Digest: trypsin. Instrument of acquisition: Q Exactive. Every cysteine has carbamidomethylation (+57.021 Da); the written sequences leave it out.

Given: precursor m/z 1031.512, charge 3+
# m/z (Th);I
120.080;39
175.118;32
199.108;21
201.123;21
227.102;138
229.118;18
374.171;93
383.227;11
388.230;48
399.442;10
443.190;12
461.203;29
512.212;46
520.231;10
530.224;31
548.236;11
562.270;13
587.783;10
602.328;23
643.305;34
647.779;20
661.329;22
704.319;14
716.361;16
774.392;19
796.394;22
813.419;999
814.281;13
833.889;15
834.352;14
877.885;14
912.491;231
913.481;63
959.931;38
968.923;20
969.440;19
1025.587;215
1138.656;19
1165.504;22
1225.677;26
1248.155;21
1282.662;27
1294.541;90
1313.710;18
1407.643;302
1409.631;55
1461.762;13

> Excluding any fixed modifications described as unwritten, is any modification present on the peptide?
None to report.

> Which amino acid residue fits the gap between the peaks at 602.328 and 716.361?
Observed difference: 114.033. Matching residue: asparagine (N). Residue mass: 114.043.

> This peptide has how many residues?
It has 26 residues.

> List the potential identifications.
{"VEEFRYPEDEIPEFSSILVPNVDNVR": "99%"}

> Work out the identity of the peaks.
y7 (813.419), b11 (1407.643), y8 (912.491), y9 (1025.587), internal PE (227.102), internal PEF (374.171), b10 (1294.541), y3 (388.230), immonium F (120.080), y1 (175.118), internal PEFS (461.203), y11 (1225.677), y5 (602.328), b5 (661.329), y7-NH3 (796.394), b9 (1165.504), internal PE-CO (199.108), a2 (201.123), b10++ (647.779), b16-H2O++ (968.923), b16-NH3++ (969.440), y10 (1138.656), b2 (229.118), y6 (716.361), b11++ (704.319), internal NVDN (443.190), internal PEFSS (548.236)

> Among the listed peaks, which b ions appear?
b2, b5, b9, b10 and b11.

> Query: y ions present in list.
y1, y3, y5, y6, y7, y8, y9, y10 and y11.

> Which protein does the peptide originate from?
Male fertility factor kl3 (kl-3, A8Y5B7), residues 2512 to 2537.

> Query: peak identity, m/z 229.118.
The ion at m/z 229.118 is b2, corresponding to the first 2 residues (VE), charge 1+.